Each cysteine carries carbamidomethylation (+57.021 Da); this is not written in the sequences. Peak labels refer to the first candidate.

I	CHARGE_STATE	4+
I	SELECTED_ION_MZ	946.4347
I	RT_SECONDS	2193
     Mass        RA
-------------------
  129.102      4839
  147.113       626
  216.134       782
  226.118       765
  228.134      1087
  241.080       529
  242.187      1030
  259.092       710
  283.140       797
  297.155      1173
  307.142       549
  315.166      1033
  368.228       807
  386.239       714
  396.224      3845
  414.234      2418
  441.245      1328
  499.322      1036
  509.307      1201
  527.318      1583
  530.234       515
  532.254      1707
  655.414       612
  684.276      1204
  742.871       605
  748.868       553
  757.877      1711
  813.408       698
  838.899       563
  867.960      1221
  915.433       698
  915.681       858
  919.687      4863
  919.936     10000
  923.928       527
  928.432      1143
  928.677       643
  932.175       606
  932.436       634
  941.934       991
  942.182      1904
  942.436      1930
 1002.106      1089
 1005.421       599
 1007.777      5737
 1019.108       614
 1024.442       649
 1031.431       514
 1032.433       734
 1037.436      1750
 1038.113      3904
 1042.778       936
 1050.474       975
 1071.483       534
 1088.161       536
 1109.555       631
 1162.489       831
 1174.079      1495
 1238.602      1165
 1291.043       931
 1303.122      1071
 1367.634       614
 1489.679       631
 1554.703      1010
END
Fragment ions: none made
Possible identities: unassigned

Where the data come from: Recorded for this sample: organism: Glycine max; material: soybean protein isolate; extract: alkaline extraction, acid precipitation, soluble at pH 7.2, ultrafiltration 3 kDa. Enzyme: trypsin. The measurements used Orbitrap Exploris 480 as the mass spectrometer and HCD for fragmentation.